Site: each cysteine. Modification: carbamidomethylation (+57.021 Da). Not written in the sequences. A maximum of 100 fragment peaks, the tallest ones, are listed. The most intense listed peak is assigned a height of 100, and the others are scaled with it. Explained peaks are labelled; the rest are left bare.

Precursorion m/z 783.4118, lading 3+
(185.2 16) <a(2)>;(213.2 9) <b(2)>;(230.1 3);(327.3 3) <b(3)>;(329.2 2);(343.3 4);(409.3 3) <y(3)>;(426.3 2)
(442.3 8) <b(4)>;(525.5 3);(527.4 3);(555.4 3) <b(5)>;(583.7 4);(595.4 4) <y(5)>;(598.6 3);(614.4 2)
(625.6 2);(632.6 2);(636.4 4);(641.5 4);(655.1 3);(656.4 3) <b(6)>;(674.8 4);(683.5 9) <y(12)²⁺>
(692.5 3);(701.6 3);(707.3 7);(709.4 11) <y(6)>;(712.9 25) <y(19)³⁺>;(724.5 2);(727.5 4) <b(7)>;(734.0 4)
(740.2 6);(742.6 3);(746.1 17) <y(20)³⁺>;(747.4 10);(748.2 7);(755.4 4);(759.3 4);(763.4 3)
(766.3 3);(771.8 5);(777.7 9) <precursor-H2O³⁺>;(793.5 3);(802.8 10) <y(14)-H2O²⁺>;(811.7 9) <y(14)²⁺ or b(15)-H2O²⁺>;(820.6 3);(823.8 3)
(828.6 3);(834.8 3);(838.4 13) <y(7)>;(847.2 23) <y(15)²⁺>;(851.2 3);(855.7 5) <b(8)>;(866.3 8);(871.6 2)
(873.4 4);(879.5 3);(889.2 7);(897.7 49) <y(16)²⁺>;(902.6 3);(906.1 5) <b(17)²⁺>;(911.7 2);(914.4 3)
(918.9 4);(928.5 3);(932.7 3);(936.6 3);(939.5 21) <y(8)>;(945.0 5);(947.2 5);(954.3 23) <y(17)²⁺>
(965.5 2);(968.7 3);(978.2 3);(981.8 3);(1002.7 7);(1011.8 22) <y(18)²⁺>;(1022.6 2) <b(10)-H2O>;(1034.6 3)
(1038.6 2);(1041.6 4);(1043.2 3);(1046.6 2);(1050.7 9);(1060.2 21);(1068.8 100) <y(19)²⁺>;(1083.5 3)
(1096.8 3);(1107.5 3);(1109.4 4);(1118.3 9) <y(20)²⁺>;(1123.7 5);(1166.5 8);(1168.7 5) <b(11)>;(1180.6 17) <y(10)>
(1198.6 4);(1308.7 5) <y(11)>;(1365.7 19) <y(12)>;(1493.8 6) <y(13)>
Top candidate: LVNDLTAQKGKLQTENGEYAR
ID confidence: 0.99
Mods: none | Intensity explained: 63% | Backbone bonds with an ion: 17 of 20 | Observed mass: 2347.214 Da | Order taken from the database: L12-Q13, Y19-R21

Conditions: organism=Pogona vitticeps. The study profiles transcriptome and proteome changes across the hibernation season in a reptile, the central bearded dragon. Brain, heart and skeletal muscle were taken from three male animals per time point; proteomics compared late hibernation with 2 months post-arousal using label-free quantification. The protease here was trypsin. The spectra were recorded on Orbitrap Fusion Lumos. Low-resolution MS/MS; allow 0.5 m/z on fragment masses.